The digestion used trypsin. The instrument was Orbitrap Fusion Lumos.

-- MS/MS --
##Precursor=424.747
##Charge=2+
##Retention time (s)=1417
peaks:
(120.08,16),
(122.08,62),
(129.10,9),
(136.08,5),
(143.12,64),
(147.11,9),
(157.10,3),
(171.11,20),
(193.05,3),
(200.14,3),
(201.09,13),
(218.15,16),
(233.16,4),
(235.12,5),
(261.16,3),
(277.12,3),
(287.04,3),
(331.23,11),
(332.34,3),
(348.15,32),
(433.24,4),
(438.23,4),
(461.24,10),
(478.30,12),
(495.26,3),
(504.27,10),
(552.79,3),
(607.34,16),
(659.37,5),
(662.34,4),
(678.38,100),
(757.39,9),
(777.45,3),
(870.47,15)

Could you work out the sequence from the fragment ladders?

Charge 2+ and m/z 424.747 put the neutral mass of the precursor at 847.479 Da.

From the C-terminus, the y series, with water plus one proton (19.018) as its origin:
y1 147.11: +128.09 = K
y2 218.15: +71.04 = A
y3 331.23: +113.08 = L/I
y4 478.30: +147.07 = F
y5 607.34: +129.04 = E
y6 678.38: +71.04 = A
y7 777.45: +99.07 = V
Gap between the last y ion and the whole peptide (MH+): 71.04 = A

Record: peptide AVAEFLAK, matched; mass 847.480 Da, calculated. Telling L from I takes more than these masses.

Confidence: firm
Ions assigned:
m/z 120.08: F immonium
m/z 129.10: y1-H2O
m/z 143.12: a2
m/z 147.11: y1
m/z 171.11: b2
m/z 200.14: y2-H2O
m/z 201.09: int. AE
m/z 218.15: y2
m/z 233.16: int. FL-CO
m/z 261.16: int. FL
m/z 277.12: int. EF
m/z 331.23: y3
m/z 348.15: int. AEF
m/z 461.24: int. AEFL
m/z 478.30: y4
m/z 607.34: y5
m/z 678.38: y6
m/z 777.45: y7